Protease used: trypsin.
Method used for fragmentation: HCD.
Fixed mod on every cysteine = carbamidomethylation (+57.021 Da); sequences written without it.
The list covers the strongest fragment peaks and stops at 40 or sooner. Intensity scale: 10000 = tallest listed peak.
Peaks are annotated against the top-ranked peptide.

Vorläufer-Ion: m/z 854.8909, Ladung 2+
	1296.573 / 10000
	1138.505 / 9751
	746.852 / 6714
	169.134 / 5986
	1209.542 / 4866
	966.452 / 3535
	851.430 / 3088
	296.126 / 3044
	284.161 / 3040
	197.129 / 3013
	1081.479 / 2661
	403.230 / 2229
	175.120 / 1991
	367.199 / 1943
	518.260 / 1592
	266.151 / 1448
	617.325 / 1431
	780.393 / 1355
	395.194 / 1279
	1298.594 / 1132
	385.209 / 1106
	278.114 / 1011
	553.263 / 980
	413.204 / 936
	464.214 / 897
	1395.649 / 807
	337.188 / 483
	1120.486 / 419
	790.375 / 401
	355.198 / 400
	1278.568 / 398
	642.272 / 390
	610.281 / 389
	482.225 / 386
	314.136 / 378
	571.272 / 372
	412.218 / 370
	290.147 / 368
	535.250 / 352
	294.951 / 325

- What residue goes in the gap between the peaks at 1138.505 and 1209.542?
  That is a gap of 71.037, so it matches alanine (A) (residue mass 71.037).

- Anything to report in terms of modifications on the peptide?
  Yes. Modification(s): deamidation on N8.

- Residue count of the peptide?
  Residue count: 16.

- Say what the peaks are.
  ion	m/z
y1 +R	175.12
y2 +D	290.15
y3 +L	403.23
y4 +D	518.26
y5 +V	617.33
y6 +Y	780.39
y7 +A	851.43
y8 +D	966.45
y9 +N(+0.98)	1081.48
y10 +G	1138.51
y11 +A	1209.54
y12 +S	1296.57
y13 +V	1395.65
y14 2+ +P	746.85
y15 2+ +S	790.38
b3 +ESP	314.14
b4 +V	413.20
b6 +SA	571.27
y10-H2O	1120.49
y12-H2O	1278.57
b3-H2O	296.13
b4-H2O	395.19
b5-H2O	482.23
b6-H2O	553.26
b7-H2O	610.28
a4	385.21
internal PV-CO	169.13
internal PV	197.13
internal SPV-H2O	266.15
internal SPV	284.16
internal PVSA	355.20
internal PVSAG	412.22

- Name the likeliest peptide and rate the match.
  ESPVSAGN(+0.98)DAYVDLDR (confident)

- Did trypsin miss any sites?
  There are none.

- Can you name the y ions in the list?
  y1, y2, y3, y4, y5, y6, y7, y8, y9, y10, y11, y12, y13, y14 and y15.

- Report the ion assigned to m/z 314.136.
  The ion at m/z 314.136 is b3, corresponding to the first 3 residues (ESP), charge 1+.